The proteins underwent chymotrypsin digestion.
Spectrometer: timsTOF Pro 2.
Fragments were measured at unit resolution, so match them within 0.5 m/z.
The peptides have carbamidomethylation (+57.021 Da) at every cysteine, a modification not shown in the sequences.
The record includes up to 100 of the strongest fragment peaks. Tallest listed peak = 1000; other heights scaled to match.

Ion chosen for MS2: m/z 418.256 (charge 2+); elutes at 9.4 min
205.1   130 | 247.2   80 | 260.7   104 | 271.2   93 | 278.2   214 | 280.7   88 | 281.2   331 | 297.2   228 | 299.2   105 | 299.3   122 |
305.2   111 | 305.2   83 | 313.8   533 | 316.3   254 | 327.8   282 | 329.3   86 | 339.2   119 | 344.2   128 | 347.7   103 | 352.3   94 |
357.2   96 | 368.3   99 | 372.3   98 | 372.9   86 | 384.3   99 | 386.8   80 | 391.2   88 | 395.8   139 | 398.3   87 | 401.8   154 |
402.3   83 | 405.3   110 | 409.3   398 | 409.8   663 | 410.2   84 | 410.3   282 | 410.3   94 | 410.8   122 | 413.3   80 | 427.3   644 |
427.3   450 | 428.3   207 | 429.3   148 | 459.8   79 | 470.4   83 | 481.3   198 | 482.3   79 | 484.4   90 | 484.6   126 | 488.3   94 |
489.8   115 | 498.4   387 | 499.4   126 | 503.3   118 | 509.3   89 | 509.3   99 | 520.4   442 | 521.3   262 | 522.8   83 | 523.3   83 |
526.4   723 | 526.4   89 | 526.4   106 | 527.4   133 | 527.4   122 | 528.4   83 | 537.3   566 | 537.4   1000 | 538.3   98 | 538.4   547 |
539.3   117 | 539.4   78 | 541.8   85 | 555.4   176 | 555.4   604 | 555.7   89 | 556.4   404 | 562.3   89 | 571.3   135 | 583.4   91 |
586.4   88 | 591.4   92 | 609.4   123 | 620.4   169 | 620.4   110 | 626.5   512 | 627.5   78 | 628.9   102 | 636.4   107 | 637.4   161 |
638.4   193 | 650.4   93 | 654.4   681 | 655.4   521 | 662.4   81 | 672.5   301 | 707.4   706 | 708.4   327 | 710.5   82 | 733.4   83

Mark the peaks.
281.2 -> y2, 537.4 -> y4, 650.4 -> y5, 707.4 -> y6, 299.3 -> b3, 427.3 -> b4, 555.4 -> b5, 654.4 -> b6, 391.2 -> y3-H2O, 636.4 -> b6-H2O, 637.4 -> b6-NH3, 271.2 -> a3, 708.4 -> y6+i

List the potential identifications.
KGIKQVY
How sure: 0.99

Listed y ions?
y2, y4, y5 and y6.

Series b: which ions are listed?
b3, b4, b5 and b6.

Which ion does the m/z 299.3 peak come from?
Peak m/z 299.3 -> b3: the first 3 residues (KGI), charge 1+.